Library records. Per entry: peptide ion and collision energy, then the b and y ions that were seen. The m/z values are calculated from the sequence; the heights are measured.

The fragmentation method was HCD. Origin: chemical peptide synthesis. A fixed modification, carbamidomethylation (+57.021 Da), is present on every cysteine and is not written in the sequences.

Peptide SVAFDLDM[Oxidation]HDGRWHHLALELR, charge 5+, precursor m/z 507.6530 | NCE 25
175.119 2 y1
187.108 34 b2
258.145 5 b3
288.203 10 y2
405.213 1 b4
417.246 2 y3
426.259 10 y7++
463.262 9 y11+++
501.604 6 y12+++
547.290 3 y13+++
596.302 8 y14+++
601.367 15 y5
607.602 3 b15+++
634.644 18 y15+++
672.339 24 y16+++
694.389 3 y11++
710.681 100 y17+++
714.451 5 y6
751.902 2 y12++
759.704 19 y18+++

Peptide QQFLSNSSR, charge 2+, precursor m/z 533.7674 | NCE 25
175.119 3 y1
257.124 14 b2
262.151 3 y2
332.175 2 y6++
349.183 8 y3
404.193 4 b3
405.709 13 y7++
463.226 20 y4
469.738 2 y8++
550.258 100 y5
663.342 41 y6
805.384 1 b7
810.410 58 y7
938.469 2 y8

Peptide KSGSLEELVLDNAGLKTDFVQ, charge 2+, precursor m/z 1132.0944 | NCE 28
147.076 12 y1
216.134 4 b2
246.145 10 y2
360.188 4 b4
393.213 7 y3
473.272 11 b5
508.240 2 y4
602.314 22 b6
609.288 9 y5
678.854 1 b13++
707.365 2 b14++
710.378 1 y13++
731.357 24 b7
737.383 29 y6
827.954 2 b16++
844.441 42 b8
850.467 6 y7
878.478 22 b17++
907.488 19 y8
935.991 61 b18++
943.509 74 b9
978.525 10 y9
996.020 7 y18++
1009.526 43 b19++
1024.531 2 y19++
1056.594 38 b10
1059.060 100 b20++
1068.047 6 y20++
1092.568 35 y10
1171.620 37 b11
1207.595 21 y11
1285.663 6 b12
1320.679 23 y12
1356.701 10 b13
1413.722 4 b14
1419.748 9 y13
1526.806 4 b15
1532.832 1 y14